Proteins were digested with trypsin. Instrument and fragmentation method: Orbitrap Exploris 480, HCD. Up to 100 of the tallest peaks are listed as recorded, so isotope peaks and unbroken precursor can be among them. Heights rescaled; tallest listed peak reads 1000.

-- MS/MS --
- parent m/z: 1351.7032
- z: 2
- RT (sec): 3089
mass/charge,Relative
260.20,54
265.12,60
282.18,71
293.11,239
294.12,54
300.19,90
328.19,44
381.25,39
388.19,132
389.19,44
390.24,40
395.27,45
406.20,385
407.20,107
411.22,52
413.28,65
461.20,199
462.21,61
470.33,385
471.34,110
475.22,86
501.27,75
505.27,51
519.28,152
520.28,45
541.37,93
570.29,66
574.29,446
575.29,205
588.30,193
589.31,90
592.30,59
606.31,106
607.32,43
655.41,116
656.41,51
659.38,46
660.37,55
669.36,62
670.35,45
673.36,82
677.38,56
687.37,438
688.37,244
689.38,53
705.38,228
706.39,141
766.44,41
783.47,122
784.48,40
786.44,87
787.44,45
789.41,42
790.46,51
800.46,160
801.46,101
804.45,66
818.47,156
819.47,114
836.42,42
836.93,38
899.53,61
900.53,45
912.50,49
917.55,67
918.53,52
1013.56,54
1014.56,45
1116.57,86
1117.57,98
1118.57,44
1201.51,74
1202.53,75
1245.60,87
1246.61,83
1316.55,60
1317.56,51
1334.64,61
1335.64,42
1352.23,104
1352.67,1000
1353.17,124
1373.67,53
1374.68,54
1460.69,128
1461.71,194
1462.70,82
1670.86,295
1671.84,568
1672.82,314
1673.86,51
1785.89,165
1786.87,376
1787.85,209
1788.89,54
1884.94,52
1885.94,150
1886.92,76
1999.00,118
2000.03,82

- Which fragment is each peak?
  260.20 [y2]; 265.12 [a2]; 282.18 [int API]; 293.11 [b2]; 294.12 [b2 M+1]; 300.19 [int LSV]; 328.19 [int LVD]; 388.19 [b3-H2O]; 389.19 [b3-H2O M+1]; 390.24 [int YLL]; 395.27 [int APIL]; 406.20 [b3]; 407.20 [b3 M+1]; 413.28 [int LLSV]; 470.33 [y4]; 471.34 [y4 M+1]; 501.27 [b4-H2O]; 519.28 [b4]; 520.28 [b4 M+1]; 541.37 [y5]; 588.30 [b5-H2O]; 589.31 [b5-H2O M+1]; 606.31 [b5]; 607.32 [b5 M+1]; 655.41 [y6]; 656.41 [y6 M+1]; 677.38 [a6]; 687.37 [b6-H2O]; 688.37 [b6-H2O M+1]; 689.38 [b6-H2O M+2]; 705.38 [b6]; 706.39 [b6 M+1]; 766.44 [y7-NH3]; 783.47 [y7]; 784.48 [y7 M+1]; 800.46 [b7-H2O]; 801.46 [b7-H2O M+1]; 818.47 [b7]; 819.47 [b7 M+1]; 899.53 [b8-H2O]; 900.53 [b8-H2O M+1]; 912.50 [y8]; 917.55 [b8]; 1013.56 [y9]; 1014.56 [y9 M+1]; 1116.57 [y10]; 1117.57 [y10 M+1]; 1118.57 [y10 M+2]; 1245.60 [y11]; 1246.61 [y11 M+1]; 1373.67 [y12]; 1374.68 [y12 M+1]; 1460.69 [y13]; 1461.71 [y13 M+1]; 1462.70 [y13 M+2]; 1670.86 [y15]; 1671.84 [b15-H2O]; 1672.82 [b15-NH3]; 1884.94 [y17]

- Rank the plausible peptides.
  {"EYLLSVLVDPISQECTEQNAPILK": 0.99}

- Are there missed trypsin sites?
  No missed cleavages.

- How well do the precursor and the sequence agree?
  +1.3 ppm, based on a calculated m/z of 1351.7015.

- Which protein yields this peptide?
  Uncharacterized protein (Amuc_0533, B2UP01), residues 69 to 92.